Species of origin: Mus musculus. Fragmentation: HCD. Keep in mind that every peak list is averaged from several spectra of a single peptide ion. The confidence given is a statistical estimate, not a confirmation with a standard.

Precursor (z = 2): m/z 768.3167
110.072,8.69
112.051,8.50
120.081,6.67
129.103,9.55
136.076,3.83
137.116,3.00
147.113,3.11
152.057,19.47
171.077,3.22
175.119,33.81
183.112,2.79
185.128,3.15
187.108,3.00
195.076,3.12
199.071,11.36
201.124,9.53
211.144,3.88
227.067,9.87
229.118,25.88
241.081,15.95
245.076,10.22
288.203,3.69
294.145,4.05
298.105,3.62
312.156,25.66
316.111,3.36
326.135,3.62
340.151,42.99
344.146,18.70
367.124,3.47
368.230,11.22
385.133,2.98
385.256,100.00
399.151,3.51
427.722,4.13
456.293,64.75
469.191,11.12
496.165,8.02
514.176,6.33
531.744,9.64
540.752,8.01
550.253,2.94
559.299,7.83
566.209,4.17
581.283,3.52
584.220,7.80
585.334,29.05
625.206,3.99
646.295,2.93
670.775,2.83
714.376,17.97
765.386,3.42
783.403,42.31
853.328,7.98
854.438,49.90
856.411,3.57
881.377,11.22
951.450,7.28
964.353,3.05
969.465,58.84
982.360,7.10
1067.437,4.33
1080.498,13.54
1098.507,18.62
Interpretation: E(pyro)EVEDAS(ph)EEAPLR
Confidence in the match: 0.99
PTMs: cyclisation to pyroglutamate on E1 and phosphorylation on S7 | Formula: C60H95N16O29P | Calculated mass: 1534.6188 Da | Share of listed intensity explained: 78% | Residues the ladder does not order: E1-E2
Fragment assignments:
  175.119 y1+
  201.124 int EV-CO
  211.144 int PL
  227.067 int ED-H2O
  229.118 int EV
  241.081 b2+
  245.076 int ED
  288.203 y2+
  298.105 int EDA-H2O
  312.156 a3+
  316.111 int EDA
  326.135 int VED-H2O
  340.151 b3+
  344.146 int VED
  368.230 y3-NH3+
  385.256 y3+
  427.722 y8-H3PO4++
  456.293 y4+
  469.191 b4+
  566.209 b5-H2O+
  584.220 b5+
  585.334 y5+
  714.376 y6+
  783.403 y7-H3PO4+
  853.328 b8-H3PO4+
  854.438 y8-H3PO4+
  881.377 y7+
  969.465 y9-H3PO4+
  982.360 b9-H3PO4+
  1067.437 y9+
  1098.507 y10-H3PO4+